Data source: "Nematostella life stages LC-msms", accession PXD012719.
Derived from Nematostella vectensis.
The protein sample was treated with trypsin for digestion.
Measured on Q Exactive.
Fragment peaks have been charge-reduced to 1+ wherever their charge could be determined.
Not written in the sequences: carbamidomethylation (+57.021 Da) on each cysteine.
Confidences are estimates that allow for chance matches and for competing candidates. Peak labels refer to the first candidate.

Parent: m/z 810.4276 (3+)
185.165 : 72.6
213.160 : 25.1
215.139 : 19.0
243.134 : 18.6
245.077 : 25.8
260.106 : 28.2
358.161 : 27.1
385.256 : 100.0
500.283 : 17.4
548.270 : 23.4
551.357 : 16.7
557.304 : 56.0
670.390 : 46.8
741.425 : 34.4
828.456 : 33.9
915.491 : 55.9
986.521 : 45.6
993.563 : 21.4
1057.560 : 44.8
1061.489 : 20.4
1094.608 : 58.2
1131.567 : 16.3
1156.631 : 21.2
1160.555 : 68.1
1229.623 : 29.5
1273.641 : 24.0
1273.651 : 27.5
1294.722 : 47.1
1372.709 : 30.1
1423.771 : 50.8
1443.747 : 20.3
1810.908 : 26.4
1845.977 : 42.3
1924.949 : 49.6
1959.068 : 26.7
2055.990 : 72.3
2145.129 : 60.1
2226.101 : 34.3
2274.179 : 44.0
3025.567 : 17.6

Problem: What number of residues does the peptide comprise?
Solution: The peptide has 25 residues.

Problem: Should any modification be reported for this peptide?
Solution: None to report.

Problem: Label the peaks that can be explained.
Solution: 385.256 [y_3]; 500.283 [y_4]; 557.304 [y_5]; 670.390 [y_6]; 741.425 [y_7]; 828.456 [y_8]; 915.491 [y_9]; 986.521 [y_10]; 1057.560 [y_11]; 1156.631 [y_12]; 548.270 [b_5]; 1061.489 [b_11]; 1160.555 [b_12]; 1273.641 [b_13]; 1372.709 [b_14]; 1443.747 [b_15]; 185.165 [VL-CO internal]; 213.160 [VL internal]; 215.139 [IT internal]

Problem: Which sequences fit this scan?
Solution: AITDFIDGGGNVLVAASSAIGDPLR [near certain]

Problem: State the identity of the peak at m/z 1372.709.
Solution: m/z: 1372.709 | Ion: b_14 | Description: the first 14 residues (AITDFIDGGGNVLV), charge 1+

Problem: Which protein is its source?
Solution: Dolichyl-diphosphooligosaccharide--protein glycosyltransferase 48 kDa subunit (NEMVEDRAFT_v1g186036, A7S5W3), residues 98 to 122.

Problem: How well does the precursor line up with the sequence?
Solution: Calculated m/z 810.4272 implies an error of +0.5 ppm.